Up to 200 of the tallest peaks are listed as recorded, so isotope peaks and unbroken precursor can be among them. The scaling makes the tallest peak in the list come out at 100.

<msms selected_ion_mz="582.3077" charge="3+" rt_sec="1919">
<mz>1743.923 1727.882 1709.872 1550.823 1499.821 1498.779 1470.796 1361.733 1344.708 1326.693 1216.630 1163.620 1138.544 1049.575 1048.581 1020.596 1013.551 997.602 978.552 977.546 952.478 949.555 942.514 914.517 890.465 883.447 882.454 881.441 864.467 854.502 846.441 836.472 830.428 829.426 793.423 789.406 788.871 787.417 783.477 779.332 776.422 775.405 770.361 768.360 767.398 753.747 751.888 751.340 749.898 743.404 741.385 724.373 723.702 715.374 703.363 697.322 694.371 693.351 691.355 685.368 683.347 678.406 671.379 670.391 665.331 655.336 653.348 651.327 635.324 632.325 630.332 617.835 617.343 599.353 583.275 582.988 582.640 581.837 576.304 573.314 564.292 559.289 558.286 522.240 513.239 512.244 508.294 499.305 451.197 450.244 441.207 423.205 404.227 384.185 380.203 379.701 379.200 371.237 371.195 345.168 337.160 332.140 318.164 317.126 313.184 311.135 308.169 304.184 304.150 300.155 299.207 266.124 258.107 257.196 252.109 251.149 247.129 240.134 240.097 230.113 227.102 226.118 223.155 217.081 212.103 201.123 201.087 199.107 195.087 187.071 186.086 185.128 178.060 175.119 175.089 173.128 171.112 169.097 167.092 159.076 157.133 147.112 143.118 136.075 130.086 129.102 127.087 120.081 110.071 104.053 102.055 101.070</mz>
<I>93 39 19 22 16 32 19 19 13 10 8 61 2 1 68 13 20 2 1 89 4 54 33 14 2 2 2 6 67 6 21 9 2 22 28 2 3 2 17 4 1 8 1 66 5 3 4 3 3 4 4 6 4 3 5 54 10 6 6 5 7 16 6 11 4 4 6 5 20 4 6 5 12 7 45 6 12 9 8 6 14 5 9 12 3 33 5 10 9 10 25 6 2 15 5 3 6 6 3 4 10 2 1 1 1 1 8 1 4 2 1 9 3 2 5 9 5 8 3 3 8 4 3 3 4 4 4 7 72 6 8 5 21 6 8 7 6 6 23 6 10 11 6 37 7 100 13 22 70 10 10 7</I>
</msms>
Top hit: GHGKKVADALANAAGHLD (firm)
Formula: C74H121N25O24; Theoretical neutral mass: 1743.9016 Da; Share of listed intensity explained: 50%; Cleavages seen: 14 of 17; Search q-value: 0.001; Measured neutral mass: 1743.901 Da; Stretches of unproven order: G1-H2, N12-A13, L17-D18
Peak labels:
110.07 immonium H
143.12 internal VA-28
157.13 internal AL-28
159.08 internal AD-28
167.09 a2
171.11 internal VA
185.13 internal AL
186.09 internal AN
187.07 internal AD
195.09 b2
212.10 y4-18^2
223.16 internal HL-28
247.13 y2
251.15 internal HL
252.11 b3
257.20 internal KK
258.11 internal ADA
266.12 internal AGH
299.21 internal KVA
300.16 internal DAL
304.18 b6^2
308.17 internal GHL
337.16 internal AAGH
384.19 y3
441.21 y4
508.29 b5
512.24 y5
573.31 b12-17^2
576.30 p-18^3
617.34 b13^2
678.41 b7
683.35 y14^2
697.32 y7
741.39 b16-17^2
749.90 b16^2
751.34 y8-17
767.40 y16-17^2
768.36 y8
775.41 b8-18
793.42 b8
836.47 a9
846.44 b9-18
864.47 b9
881.44 y9
949.56 a10
952.48 y10
977.55 b10
978.55 b10 M+1
1020.60 a11
1048.58 b11
1049.58 b11 M+1
1138.54 y12
1216.63 b13-17
1344.71 b15-17
1361.73 b15
1498.78 b16
1550.82 y16

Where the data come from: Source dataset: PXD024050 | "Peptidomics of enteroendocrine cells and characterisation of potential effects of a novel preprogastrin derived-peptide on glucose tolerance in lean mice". The sample was prepared from Mus musculus. No enzymatic digestion preceded the measurement of these peptides. The experiment used Q Exactive as its mass spectrometer.